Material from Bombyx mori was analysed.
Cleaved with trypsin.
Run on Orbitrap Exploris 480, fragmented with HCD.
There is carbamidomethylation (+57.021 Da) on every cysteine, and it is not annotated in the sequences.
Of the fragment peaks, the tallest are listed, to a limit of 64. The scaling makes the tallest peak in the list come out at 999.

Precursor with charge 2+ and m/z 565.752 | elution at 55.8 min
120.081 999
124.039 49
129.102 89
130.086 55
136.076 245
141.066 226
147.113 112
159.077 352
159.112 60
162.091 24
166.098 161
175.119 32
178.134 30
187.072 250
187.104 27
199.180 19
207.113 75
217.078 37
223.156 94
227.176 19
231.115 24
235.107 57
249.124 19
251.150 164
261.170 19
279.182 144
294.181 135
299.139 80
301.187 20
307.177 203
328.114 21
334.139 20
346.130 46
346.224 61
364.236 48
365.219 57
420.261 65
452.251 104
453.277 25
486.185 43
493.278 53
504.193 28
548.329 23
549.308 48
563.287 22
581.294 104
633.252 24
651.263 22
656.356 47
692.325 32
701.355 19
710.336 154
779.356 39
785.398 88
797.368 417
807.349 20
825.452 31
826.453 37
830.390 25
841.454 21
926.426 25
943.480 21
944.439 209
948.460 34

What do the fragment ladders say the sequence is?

Neutral mass 1129.489 Da (precursor m/z 565.752, 2+).

The y series is read from the C-terminus and starts from water plus a proton (19.018):
y1 147.113: +128.095 = K
y2 294.181: +147.068 = F
y3 365.219: +71.038 = A
y4 452.251: +87.032 = S
y5 581.294: +129.043 = E
y6 710.336: +129.042 = E
y7 797.368: +87.032 = S
y8 944.439: +147.071 = F
From the final y ion to the whole peptide (MH+): 186.06 = a gap, perhaps A + D, or E + G

b series, reading in from the N-terminus, initial value a proton (1.007):
b? 187.072: +186.065 = a gap, perhaps W, or A + D, or E + G
b? 334.139: +147.067 = F

What the steps support is <186.065>FSEESAFK; they leave the rest open.

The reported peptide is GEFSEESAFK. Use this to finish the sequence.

186.065 = GE (calculated 186.064)
Total: 1129.493 Da calculated, 1129.489 Da from the precursor.

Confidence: near certain
Matched peaks: 120.081 Imm-F, 797.368 y7, 159.077 a2, 187.072 b2, 944.439 y8, 710.336 y6, 294.181 y2, 147.113 y1, 452.251 y4, 581.294 y5, 129.102 y1-H2O, 207.113 internal FS-CO, 365.219 y3, 235.107 internal FS, 130.086 y1-NH3, 779.356 y7-H2O, 692.325 y6-H2O, 926.426 y8-H2O, 563.287 y5-H2O, 334.139 b3